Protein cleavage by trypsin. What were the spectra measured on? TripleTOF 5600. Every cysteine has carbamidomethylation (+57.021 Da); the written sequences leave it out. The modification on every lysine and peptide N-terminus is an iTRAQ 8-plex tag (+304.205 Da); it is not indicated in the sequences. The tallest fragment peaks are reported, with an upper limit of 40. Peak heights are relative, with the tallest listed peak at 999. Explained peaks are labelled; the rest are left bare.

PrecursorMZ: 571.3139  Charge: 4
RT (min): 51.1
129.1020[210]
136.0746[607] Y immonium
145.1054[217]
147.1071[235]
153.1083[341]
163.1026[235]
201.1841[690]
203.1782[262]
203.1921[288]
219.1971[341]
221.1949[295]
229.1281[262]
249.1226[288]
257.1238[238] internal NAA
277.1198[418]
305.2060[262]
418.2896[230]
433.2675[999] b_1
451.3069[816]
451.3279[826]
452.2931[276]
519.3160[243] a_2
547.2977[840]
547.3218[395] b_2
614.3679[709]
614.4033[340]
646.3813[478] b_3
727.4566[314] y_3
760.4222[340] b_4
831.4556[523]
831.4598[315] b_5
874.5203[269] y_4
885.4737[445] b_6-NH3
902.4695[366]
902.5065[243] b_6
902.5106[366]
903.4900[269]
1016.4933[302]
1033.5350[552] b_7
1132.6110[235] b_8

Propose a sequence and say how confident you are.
{"QNVNAAMVFEFLYK": "99%"}

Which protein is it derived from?
AP-2 complex subunit mu (AP2M1, A0ABI7Z592), residues 73 to 86.